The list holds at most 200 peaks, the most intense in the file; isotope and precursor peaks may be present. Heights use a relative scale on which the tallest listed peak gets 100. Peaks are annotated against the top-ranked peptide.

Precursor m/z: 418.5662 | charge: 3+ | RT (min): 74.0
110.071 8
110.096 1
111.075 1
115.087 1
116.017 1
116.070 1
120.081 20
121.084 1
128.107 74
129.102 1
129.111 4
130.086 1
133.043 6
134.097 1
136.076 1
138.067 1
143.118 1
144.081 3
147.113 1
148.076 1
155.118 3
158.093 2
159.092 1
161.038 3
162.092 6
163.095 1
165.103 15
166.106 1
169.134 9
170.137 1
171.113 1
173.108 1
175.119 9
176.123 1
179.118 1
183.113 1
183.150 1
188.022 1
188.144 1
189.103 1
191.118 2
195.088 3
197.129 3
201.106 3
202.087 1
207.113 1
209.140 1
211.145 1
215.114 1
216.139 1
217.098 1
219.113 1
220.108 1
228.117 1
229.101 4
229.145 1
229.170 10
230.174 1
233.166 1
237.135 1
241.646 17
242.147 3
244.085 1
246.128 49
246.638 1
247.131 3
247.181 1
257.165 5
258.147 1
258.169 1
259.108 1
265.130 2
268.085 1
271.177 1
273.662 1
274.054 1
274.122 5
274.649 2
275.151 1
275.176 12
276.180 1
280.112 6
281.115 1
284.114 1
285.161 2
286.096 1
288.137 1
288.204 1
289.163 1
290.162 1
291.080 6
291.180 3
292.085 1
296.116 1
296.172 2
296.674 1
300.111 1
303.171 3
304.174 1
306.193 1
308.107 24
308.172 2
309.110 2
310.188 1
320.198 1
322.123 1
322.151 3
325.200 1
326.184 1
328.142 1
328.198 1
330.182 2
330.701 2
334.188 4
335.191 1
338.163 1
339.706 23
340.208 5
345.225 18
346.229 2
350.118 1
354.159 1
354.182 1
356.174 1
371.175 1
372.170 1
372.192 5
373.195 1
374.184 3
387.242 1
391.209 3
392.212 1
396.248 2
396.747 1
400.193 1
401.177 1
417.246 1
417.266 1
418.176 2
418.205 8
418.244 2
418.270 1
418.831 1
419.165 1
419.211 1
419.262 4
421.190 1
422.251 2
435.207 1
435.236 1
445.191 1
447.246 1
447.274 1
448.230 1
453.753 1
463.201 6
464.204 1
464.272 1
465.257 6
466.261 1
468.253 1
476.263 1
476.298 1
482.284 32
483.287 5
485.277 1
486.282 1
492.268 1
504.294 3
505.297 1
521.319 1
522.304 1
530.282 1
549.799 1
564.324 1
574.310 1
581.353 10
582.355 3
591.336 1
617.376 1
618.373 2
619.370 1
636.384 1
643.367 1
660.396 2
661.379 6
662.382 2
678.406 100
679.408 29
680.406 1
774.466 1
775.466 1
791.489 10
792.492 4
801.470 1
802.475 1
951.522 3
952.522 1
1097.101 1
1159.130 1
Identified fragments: y1+ +R = 175.119; y2+ +I = 288.204; y3+ +G = 345.225; y4+ +H = 482.284; y4++ = 241.646; y5+ +V = 581.353; y5++ = 291.180; y6+ +P = 678.406; y6++ = 339.706; y7+ +I = 791.489; y7++ = 396.248; y8+ +C(cam) = 951.522; y8++ = 476.263; y9++ +F = 549.799; b2+ +(ac)-LF = 303.171; b3+ +C(cam) = 463.201; y1-NH3+ = 158.093; y2-NH3+ = 271.177; y3-NH3+ = 328.198; y4-H2O+ = 464.272; y4-NH3+ = 465.257; y5-NH3+ = 564.324; y6-NH3+ = 661.379; y7-NH3+ = 774.466; b2-H2O+ = 285.161; b3-H2O+ = 445.191; a1+ = 128.107; a2+ = 275.176; a3+ = 435.207; int. GI-CO = 143.118; int. PV-CO = 169.134; int. GI = 171.113; int. IP-CO = 183.150; int. HG = 195.088; int. PV = 197.129; int. VH-CO = 209.140; int. IP = 211.145; int. VH = 237.135; int. C(cam)I-CO = 246.128; int. C(cam)I = 274.122; int. FC(cam)-CO = 280.112; int. FC(cam) = 308.107; int. HGI = 308.172; int. PVH = 334.188; int. C(cam)IP = 371.175; int. PVHG = 391.209; int. FC(cam)I = 421.190; int. IPVH = 447.274; int. PVHGI = 504.294; imm. H = 110.071; imm. F = 120.081; imm. C(cam) = 133.043; imm. H 13C = 111.075; imm. F 13C = 121.084; a1+ 13C = 129.111; int. PV-CO 13C = 170.137; y1+ 13C = 176.123; y4++ 13C = 242.147; int. C(cam)I-CO 13C = 247.131; a2+ 13C = 276.180; int. FC(cam)-CO 13C = 281.115; b2+ 13C = 304.174; int. FC(cam) 13C = 309.110; int. PVH 13C = 335.191; y6++ 13C = 340.208; y3+ 13C = 346.229; int. PVHG 13C = 392.212; y7++ 13C = 396.747; b3+ 13C = 464.204; y4-NH3+ 13C = 466.261; y4+ 13C = 483.287; int. PVHGI 13C = 505.297; y5+ 13C = 582.355; y6-NH3+ 13C = 662.382; y6+ 13C = 679.408; y6+ 13C2 = 680.406; y7-NH3+ 13C = 775.466; y7+ 13C = 792.492; y8+ 13C = 952.522
Rank 1: (ac)-LFC(cam)IPVHGIR
Estimated probability: 0.99
Modifications: acetylation on the N-terminus and carbamidomethylation on C3; Molecular formula: C58H92N16O13S; Calculated mass: 1252.6750 Da; Precursor mass error: +1.4 ppm; Share of listed intensity explained: 78%; Bond coverage: 9 of 9; Organism: Homo sapiens; Order not shown by the fragments: none

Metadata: The biological source of the sample is Homo sapiens. Conditions of this sample: clinical group: histologically normal; time: adult; material: spinal cord; extract: SDS-PAGE gel protein fractionation; method: gel fractionation, LTQ Orbitrap Elite; fraction: 17. Protein cleavage by trypsin. Method used for fragmentation: HCD.